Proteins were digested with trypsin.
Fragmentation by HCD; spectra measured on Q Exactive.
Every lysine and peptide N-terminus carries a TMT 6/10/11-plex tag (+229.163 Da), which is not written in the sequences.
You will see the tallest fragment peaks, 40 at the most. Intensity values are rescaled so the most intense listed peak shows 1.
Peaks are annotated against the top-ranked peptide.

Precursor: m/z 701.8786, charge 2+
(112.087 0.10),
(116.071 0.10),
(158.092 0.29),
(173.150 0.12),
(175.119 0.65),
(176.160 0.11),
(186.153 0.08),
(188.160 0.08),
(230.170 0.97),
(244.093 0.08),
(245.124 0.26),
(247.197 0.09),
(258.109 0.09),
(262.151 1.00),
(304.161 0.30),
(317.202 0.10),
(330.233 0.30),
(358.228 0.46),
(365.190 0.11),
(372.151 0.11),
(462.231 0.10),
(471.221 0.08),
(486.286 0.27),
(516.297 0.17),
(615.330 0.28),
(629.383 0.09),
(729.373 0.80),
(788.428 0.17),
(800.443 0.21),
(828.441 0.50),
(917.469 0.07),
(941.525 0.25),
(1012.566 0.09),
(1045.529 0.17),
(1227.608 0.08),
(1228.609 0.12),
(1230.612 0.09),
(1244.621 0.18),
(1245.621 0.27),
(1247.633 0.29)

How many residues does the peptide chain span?
10 amino acid residues.

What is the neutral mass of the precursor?
The calculation (m/z − 1.00728) × 2 returns 1401.743 Da.

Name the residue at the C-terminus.
R = arginine.

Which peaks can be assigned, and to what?
- y1 +R, 175.119
- y2 +S, 262.151
- y4 +AE, 462.231
- y7 +NVL, 788.428
- y8 +E, 917.469
- y9 +Q, 1045.529
- b1 +Q, 358.228
- b2 +Q, 486.286
- b3 +E, 615.330
- b4 +N, 729.373
- b5 +V, 828.441
- b6 +L, 941.525
- b7 +A, 1012.566
- y1-17, 158.092
- y2-17, 245.124
- a1, 330.233
- a5, 800.443
- int EN, 244.093
- int QE, 258.109
- int QEN, 372.151
- int QENV, 471.221
- immonium R-17, 112.087
- intact tag, 230.170

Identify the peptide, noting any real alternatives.
QQENVLAESR
Est. probability: 0.99
Alternative assignments: none

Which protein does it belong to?
Tubulin-specific chaperone A (KIW84_065988, A0A9D4WH15, Pisum sativum), residues 50 to 59.

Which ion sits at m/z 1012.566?
That's b7 at m/z 1012.566, in other words the first 7 residues (QQENVLA), charge 1+.

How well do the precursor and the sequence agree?
m/z (calc) = 701.8780; error = +0.8 ppm.

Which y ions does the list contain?
y1, y2, y4, y7, y8 and y9.